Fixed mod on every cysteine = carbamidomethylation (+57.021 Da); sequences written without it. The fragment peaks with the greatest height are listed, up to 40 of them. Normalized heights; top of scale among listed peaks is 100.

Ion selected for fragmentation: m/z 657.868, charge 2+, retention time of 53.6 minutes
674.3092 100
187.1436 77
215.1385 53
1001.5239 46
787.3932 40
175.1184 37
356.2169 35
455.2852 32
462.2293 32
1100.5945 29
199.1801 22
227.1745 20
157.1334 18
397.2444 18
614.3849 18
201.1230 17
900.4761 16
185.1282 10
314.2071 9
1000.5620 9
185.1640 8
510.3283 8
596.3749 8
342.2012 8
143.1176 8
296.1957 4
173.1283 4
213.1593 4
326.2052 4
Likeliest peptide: TIVTLLPDTGER (99%)
Modified residues: none; Elemental formula: C57H99N15O20; Bonds covered: 7 of 11; Neutral mass: 1313.721 Da; Stretches of unproven order: T1-I2, P7-D8, T9-E11
Fragment ions:
* 175.1184 = y1
* 462.2293 = y4
* 674.3092 = y6
* 787.3932 = y7
* 900.4761 = y8
* 1001.5239 = y9
* 1100.5945 = y10
* 215.1385 = b2
* 314.2071 = b3
* 296.1957 = b3-18
* 397.2444 = b4-18
* 510.3283 = b5-18
* 187.1436 = a2
* 173.1283 = internal VT-28
* 185.1640 = internal IV-28
* 199.1801 = internal LL-28
* 201.1230 = internal VT
* 213.1593 = internal IV
* 227.1745 = internal LL

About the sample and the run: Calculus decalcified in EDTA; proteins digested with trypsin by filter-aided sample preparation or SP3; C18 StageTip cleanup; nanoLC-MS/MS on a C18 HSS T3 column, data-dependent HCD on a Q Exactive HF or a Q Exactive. The sample: organism: Homo sapiens; material: dental calculus (ancient). Protein digestion was performed with trypsin. Data were collected on Q Exactive HF.